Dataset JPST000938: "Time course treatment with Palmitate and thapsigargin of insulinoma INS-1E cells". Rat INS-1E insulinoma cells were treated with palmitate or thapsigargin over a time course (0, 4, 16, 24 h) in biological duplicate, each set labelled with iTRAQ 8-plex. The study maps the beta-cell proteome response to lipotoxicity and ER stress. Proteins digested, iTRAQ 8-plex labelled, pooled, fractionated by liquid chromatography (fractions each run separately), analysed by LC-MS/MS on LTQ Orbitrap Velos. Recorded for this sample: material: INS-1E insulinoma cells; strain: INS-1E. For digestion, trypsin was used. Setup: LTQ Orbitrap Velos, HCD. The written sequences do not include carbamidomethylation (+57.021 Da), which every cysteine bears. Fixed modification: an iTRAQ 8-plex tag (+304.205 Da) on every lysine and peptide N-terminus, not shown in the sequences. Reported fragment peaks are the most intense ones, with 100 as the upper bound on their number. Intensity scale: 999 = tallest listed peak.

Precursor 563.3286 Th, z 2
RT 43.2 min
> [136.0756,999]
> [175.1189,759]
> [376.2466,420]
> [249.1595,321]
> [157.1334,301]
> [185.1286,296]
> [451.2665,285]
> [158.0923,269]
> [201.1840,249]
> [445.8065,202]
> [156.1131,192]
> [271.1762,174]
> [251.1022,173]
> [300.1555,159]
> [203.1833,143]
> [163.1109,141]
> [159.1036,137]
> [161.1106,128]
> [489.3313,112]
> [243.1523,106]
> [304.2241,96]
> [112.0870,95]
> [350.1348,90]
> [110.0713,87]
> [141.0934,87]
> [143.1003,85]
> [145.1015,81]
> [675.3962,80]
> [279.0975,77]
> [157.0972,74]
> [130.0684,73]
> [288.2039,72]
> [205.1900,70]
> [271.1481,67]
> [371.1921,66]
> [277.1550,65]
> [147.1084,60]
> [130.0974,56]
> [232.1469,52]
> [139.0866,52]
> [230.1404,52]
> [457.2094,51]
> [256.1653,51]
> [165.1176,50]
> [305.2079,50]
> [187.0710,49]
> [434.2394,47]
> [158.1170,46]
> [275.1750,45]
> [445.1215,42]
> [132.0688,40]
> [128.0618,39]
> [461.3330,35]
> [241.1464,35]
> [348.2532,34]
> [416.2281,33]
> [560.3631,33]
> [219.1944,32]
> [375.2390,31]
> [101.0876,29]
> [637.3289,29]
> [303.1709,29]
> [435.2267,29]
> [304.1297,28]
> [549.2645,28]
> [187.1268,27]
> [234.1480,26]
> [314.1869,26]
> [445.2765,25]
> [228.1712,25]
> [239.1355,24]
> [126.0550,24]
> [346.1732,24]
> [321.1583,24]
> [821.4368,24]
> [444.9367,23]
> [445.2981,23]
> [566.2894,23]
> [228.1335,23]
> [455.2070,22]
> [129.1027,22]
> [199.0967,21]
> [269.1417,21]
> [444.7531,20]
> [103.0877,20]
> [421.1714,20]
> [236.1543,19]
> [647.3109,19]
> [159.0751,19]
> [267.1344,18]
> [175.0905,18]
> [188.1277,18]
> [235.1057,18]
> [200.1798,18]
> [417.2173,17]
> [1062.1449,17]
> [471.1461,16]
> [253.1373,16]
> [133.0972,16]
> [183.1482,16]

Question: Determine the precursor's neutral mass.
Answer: 1124.643 Da, obtained as 2 × (m/z − 1.00728).

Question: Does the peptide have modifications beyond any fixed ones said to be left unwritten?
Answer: Nope.

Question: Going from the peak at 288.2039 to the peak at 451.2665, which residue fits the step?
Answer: Gap of 163.0626 observed, consistent with residue mass 163.0633 for tyrosine (Y).

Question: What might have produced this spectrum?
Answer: ALADYIR
Match confidence: 95%
Competing matches: AIADYLR (5%)
Leucine and isoleucine cannot be told apart here.

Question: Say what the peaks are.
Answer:
ion	m/z
imm. Y	136.0756
y1	175.1189
b1	376.2466
y3	451.2665
y1-NH3	158.0923
y2-NH3	271.1762
internal LAD	300.1555
b2	489.3313
imm. R-NH3	112.0870
internal ADY	350.1348
b4	675.3962
y2	288.2039
whole tag	305.2079
y3-NH3	434.2394
a2	461.3330
a1	348.2532
b3	560.3631
y5	637.3289
y4-NH3	549.2645
y4	566.2894